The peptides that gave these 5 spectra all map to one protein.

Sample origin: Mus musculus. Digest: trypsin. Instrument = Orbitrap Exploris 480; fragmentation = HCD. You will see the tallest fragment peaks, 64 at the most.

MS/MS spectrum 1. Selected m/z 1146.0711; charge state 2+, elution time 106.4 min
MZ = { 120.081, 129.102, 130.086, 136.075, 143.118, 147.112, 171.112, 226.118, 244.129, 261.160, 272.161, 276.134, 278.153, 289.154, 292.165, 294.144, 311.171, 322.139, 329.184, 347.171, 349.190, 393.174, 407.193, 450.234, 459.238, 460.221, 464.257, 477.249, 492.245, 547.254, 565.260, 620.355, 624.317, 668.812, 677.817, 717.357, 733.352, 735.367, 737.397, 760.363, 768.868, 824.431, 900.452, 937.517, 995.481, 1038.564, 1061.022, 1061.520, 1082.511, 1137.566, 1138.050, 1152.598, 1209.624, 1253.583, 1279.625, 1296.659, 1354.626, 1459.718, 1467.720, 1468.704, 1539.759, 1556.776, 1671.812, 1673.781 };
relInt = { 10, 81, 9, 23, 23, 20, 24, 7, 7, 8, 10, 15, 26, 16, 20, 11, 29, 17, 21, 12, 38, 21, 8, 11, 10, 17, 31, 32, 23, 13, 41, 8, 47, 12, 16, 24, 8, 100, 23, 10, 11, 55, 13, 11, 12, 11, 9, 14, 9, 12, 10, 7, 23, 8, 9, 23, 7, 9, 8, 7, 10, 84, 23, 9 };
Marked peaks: 735.367 [b(7)], 1556.776 [y(14)], 129.102 [y(1)-H2O], 824.431 [y(7)], 624.317 [y(5)], 349.190 [y(3)], 477.249 [y(4)], 311.171 [b(4)-H2O], 278.153 [y(2)], 717.357 [b(7)-H2O], 171.112 [b(2)], 737.397 [y(6)], 1296.659 [y(12)], 143.118 [a(2)], 1671.812 [y(15)], 136.075 [imm. Y], 492.245 [b(5)], 1209.624 [y(11)], 329.184 [b(4)], 292.165 [int(YK)], 147.112 [y(1)], 460.221 [y(4)-NH3], 322.139 [int(TGY)], 677.817 [b(13)²⁺], 276.134 [int(FQ)], 1061.520 [y(19)²⁺ isotope], 900.452 [y(16)²⁺], 347.171 [int(FQA)], 995.481 [b(9)], 668.812 [b(13)-H2O²⁺], 1137.566 [precursor-NH3²⁺], 768.868 [b(15)-H2O²⁺], 1038.564 [y(9)], 450.234 [int(TGYK)], 937.517 [y(8)], 272.161 [b(3)], 120.081 [imm. F], 459.238 [y(4)-H2O], 1539.759 [y(14)-NH3], 1082.511 [b(10)], 1459.718 [y(13)], 1061.022 [y(19)²⁺], 1279.625 [y(12)-NH3], 130.086 [y(1)-NH3], 1467.720 [b(14)], 407.193 [int(YKD)], 1253.583 [b(12)], 261.160 [int(LF)], 1354.626 [b(13)], 244.129 [int(KD)], 1152.598 [y(10)]
Top candidate: AVTGYKDPYSGNTISLFQAMK, very high, 99%

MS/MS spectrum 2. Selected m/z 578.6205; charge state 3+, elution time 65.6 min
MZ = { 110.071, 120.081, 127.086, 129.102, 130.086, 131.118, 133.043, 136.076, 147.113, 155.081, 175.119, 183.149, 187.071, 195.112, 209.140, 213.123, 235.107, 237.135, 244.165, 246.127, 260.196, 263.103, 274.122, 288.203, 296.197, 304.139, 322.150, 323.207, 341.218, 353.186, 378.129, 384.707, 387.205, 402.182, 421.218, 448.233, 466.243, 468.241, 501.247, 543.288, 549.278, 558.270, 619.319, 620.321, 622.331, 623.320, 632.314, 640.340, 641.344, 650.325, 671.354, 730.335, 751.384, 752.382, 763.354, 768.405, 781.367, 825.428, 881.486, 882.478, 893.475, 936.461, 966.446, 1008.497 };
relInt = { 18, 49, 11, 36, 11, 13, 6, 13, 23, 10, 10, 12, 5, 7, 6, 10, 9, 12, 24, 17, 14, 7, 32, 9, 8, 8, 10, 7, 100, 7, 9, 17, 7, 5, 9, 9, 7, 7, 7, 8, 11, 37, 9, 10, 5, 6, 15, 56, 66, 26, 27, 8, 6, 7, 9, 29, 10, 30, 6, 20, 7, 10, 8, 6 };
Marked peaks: 341.218 [y(3)], 558.270 [y(5)], 129.102 [y(1)-H2O], 825.428 [y(8)], 768.405 [y(7)], 671.354 [y(6)], 650.325 [b(6)], 244.165 [y(2)], 147.113 [y(1)], 110.071 [imm. H], 384.707 [y(7)²⁺], 632.314 [b(6)-H2O], 237.135 [int(HV)], 549.278 [b(5)], 127.086 [int(GP-CO)], 130.086 [y(1)-NH3], 155.081 [int(GP)], 936.461 [y(9)-NH3], 322.150 [b(3)], 781.367 [b(7)], 763.354 [b(7)-H2O], 421.218 [b(4)], 304.139 [b(3)-H2O], 966.446 [b(9)], 323.207 [y(3)-H2O], 195.112 [int(PP)], 501.247 [y(4)], 466.243 [int(HVQT)], 751.384 [y(7)-NH3], 209.140 [int(HV-CO)], 133.043 [imm. C(cam)], 622.331 [a(6)]
Top candidate: SPHVQTMQGPLGC[Carbamidomethyl]PPK, very high, 99%
Further peaks fit a co-eluting peptide: IC[Carbamidomethyl]LQPPPSSR/2 at m/z 577.80, with 175.119 [y(1)], 274.122 [b(2)], 387.205 [b(3)], 543.288 [y(5)], 640.340 [y(6)], 881.486 [y(8)]

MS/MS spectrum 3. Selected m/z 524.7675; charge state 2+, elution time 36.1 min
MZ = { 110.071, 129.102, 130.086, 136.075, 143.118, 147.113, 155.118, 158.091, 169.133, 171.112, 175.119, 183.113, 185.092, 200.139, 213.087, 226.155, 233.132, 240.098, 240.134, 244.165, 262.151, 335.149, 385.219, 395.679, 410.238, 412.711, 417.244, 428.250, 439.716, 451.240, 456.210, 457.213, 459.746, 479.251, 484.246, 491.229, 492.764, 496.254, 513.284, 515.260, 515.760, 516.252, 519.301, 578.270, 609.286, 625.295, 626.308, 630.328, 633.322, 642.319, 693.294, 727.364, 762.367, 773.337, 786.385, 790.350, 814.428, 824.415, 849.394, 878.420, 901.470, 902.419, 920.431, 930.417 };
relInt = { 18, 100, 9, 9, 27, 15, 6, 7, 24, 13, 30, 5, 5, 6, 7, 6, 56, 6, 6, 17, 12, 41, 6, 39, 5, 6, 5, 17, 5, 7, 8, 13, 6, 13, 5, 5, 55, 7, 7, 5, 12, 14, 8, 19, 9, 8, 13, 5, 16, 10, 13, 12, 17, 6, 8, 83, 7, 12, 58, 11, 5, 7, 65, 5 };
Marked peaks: 920.431 [y(8)], 849.394 [y(7)], 175.119 [y(1)], 762.367 [y(6)], 633.322 [y(5)], 516.252 [precursor-NH3²⁺], 727.364 [b(7)-H2O], 515.760 [precursor-H2O²⁺], 902.419 [y(8)-H2O], 158.091 [y(1)-NH3], 200.139 [b(2)], 417.244 [y(3)], 183.113 [b(2)-NH3]
Top candidate: KASESELER, very high, 99%

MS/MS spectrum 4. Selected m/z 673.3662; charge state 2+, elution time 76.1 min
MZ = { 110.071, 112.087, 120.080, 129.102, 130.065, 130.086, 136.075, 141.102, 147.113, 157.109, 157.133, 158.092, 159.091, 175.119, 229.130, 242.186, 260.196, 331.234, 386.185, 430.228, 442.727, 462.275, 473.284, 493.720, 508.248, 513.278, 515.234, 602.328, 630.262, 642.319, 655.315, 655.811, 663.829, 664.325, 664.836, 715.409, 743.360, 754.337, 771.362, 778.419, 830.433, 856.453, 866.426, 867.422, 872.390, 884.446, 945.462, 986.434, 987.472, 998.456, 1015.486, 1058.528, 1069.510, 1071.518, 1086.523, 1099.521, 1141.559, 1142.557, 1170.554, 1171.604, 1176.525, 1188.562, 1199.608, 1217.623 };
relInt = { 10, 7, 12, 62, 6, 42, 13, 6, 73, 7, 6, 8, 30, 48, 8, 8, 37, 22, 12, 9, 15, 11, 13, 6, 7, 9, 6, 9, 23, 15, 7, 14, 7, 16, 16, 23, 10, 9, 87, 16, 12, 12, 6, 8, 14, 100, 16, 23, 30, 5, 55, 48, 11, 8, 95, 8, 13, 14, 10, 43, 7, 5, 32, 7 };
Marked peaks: 884.446 [b(7)], 1086.523 [b(9)], 771.362 [b(6)], 147.113 [y(1)], 129.102 [y(1)-H2O], 1015.486 [b(8)], 1058.528 [a(9)], 1171.604 [y(10)-H2O], 130.086 [y(1)-NH3], 260.196 [y(2)], 1199.608 [b(10)], 331.234 [y(3)], 945.462 [y(8)-NH3], 442.727 [b(7)²⁺], 642.319 [b(5)], 856.453 [a(7)], 386.185 [b(6)²⁺], 462.275 [y(4)], 513.278 [b(4)], 754.337 [b(6)-NH3], 242.186 [y(2)-H2O], 867.422 [b(7)-NH3], 112.087 [imm. R-NH3], 508.248 [b(8)²⁺], 998.456 [b(8)-NH3]
Top candidate: RQVEEEIMALK, high, 90%
Further peaks fit a co-eluting peptide: WGRDDIENIAR/2 at m/z 672.84, with 175.119 [y(1)], 473.284 [y(4)], 515.234 [b(4)], 602.328 [y(5)], 630.262 [b(5)], 715.409 [y(6)], 830.433 [y(7)], 872.390 [b(7)], 986.434 [b(8)], 1099.521 [b(9)], 1170.554 [b(10)]

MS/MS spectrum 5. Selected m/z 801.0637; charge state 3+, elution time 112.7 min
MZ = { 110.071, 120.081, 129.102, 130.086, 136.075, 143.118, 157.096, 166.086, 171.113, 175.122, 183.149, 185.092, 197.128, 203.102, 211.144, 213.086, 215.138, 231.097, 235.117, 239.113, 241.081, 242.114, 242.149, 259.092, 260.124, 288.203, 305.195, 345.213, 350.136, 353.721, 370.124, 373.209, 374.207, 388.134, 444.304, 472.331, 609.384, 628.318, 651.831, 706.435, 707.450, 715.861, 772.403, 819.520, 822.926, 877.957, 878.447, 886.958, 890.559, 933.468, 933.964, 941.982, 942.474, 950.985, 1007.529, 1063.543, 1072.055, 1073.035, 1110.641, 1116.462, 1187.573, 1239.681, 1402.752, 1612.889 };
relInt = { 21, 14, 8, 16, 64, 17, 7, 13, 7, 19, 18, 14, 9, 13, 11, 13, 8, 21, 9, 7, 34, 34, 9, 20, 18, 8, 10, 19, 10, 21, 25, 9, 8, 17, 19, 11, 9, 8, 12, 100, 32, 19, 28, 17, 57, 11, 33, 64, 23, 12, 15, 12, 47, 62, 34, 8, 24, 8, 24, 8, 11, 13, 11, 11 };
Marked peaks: 886.958 [y(14)²⁺], 950.985 [y(15)²⁺], 822.926 [y(13)²⁺], 942.474 [y(15)-NH3²⁺], 241.081 [b(2)-H2O], 1007.529 [y(16)²⁺], 878.447 [y(14)-NH3²⁺], 772.403 [y(12)²⁺], 370.124 [b(3)-H2O], 1072.055 [y(17)²⁺], 231.097 [a(2)], 259.092 [b(2)], 715.861 [y(11)²⁺], 444.304 [y(3)], 388.134 [b(3)], 651.831 [y(10)²⁺], 941.982 [y(15)-H2O²⁺], 877.957 [y(14)-H2O²⁺], 242.149 [int(LQ)], 197.128 [int(TL-H2O)], 288.203 [y(2)], 215.138 [int(TL)], 1063.543 [y(17)-NH3²⁺]
Top candidate: EEELQQTLQQEQNMLDRLR, very high, 99%
Further peaks fit a co-eluting peptide: TTGIVM[Oxidation]DSGDGVTHTVPIYEGYALPHAILR/4 at m/z 800.66, with 203.102 [b(2)], 260.124 [b(3)], 373.209 [b(4)], 609.384 [y(5)], 706.435 [y(6)], 819.520 [y(7)], 890.559 [y(8)], 1110.641 [y(10)], 1239.681 [y(11)], 1402.752 [y(12)], 1612.889 [y(14)]

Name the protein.
Plectin (Plec, Q9QXS1).